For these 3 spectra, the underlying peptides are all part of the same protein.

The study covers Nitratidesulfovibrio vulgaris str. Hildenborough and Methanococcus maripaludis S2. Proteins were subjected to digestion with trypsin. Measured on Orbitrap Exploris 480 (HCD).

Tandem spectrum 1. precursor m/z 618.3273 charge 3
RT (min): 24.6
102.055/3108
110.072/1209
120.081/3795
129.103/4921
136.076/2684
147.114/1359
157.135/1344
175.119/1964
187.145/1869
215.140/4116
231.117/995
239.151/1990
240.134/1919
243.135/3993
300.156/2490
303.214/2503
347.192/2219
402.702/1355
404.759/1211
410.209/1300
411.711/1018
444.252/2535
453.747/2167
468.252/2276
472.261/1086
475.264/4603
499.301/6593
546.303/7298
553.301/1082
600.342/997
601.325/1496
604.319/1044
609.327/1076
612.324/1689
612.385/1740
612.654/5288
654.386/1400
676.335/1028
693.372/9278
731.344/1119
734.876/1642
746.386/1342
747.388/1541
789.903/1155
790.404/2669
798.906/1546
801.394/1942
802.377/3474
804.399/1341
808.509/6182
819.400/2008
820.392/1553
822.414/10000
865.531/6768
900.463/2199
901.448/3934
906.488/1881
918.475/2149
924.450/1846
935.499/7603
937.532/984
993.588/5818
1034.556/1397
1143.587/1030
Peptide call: QKQYEAAVLEFAGDRK (high)
Peak assignments: 147.114 y1; 303.214 y2; 475.264 y4; 546.303 y5; 693.372 y6; 347.192 y6^2; 822.414 y7; 411.711 y7^2; 935.499 y8; 468.252 y8^2; 1034.556 y9; 553.301 y10^2; 734.876 y13^2; 798.906 y14^2; 819.400 b7; 410.209 b7^2; 918.475 b8; 129.103 y1-H2O; 676.335 y6-NH3; 804.399 y7-H2O; 402.702 y7-H2O^2; 789.903 y14-H2O^2; 790.404 y14-NH3^2; 239.151 b2-H2O; 240.134 b2-NH3; 731.344 b6-NH3; 801.394 b7-H2O; 802.377 b7-NH3; 900.463 b8-H2O; 901.448 b8-NH3; 1143.587 b10-NH3; 612.324 precursor-H2O^3; 612.654 precursor-NH3^3; 102.055 immonium E; 120.081 immonium F; 136.076 immonium Y
Likely co-fragmented peptide: LEGAGPVLPQVR, charge 2, m/z 618.37; its peaks: 175.119 y1; 243.135 b2; 300.156 b3; 499.301 y4; 612.385 y5; 808.509 y7; 865.531 y8; 993.588 y10

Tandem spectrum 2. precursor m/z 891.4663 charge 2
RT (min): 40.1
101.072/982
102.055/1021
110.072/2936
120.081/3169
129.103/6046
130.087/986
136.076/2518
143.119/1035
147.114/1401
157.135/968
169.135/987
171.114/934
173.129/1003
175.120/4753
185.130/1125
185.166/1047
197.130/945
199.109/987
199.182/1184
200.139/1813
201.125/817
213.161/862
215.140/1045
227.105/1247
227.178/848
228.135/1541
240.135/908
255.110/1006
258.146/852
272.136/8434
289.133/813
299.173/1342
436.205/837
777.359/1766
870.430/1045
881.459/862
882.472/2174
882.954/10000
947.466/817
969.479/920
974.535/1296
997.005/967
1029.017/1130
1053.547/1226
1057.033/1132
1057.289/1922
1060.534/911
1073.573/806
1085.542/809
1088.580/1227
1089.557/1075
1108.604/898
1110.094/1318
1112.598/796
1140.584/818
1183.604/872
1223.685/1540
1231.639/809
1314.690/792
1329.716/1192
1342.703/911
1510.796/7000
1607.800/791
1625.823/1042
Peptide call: RDPVMAYNIGLVFMR (high)
Peak assignments: 175.120 y1; 1112.598 y9; 1314.690 y11; 1510.796 y13; 1625.823 y14; 272.136 b2; 1060.534 b9; 1329.716 b12; 1607.800 b14; 289.133 y2-NH3; 436.205 y3-NH3; 255.110 b2-NH3; 882.472 precursor-H2O^2; 882.954 precursor-NH3^2; 143.119 internal IG-CO; 169.135 internal PV-CO; 171.114 internal IG; 185.166 internal LV-CO; 197.130 internal PV; 200.139 internal NI-CO; 213.161 internal LV; 228.135 internal NI; 120.081 immonium F; 136.076 immonium Y

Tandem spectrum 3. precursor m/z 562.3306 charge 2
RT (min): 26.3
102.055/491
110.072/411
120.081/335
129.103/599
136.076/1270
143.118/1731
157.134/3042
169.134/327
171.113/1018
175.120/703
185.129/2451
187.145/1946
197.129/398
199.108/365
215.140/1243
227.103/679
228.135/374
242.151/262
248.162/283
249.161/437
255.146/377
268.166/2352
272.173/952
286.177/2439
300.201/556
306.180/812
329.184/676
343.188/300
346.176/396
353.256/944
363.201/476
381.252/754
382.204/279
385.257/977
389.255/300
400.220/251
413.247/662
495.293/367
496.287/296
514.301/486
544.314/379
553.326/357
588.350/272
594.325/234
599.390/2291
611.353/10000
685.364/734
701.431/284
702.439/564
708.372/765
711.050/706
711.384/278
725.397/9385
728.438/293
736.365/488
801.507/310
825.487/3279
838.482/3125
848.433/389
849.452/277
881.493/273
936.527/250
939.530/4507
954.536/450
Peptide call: ALTINPELPR (high)
Peak assignments: 175.120 y1; 272.173 y2; 385.257 y3; 514.301 y4; 611.353 y5; 306.180 y5^2; 725.397 y6; 363.201 y6^2; 838.482 y7; 939.530 y8; 185.129 b2; 286.177 b3; 255.146 y2-NH3; 496.287 y4-H2O; 594.325 y5-NH3; 708.372 y6-NH3; 268.166 b3-H2O; 381.252 b4-H2O; 495.293 b5-H2O; 157.134 a2; 553.326 precursor-H2O^2; 187.145 internal LT-CO; 197.129 internal LT-H2O; 199.108 internal PE-CO; 215.140 internal LT; 227.103 internal PE; 228.135 internal IN; 329.184 internal TIN; 102.055 immonium E

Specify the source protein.
TPR domain protein/response regulator receiver domain protein (DVU_2937, Q727B8, Nitratidesulfovibrio vulgaris).

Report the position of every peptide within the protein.
QKQYEAAVLEFAGDRK (11-26), ALTINPELPR (395-404), RDPVMAYNIGLVFMR (405-419).

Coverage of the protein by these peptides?
The peptides cover 41 of the 451 residues, i.e. 9%.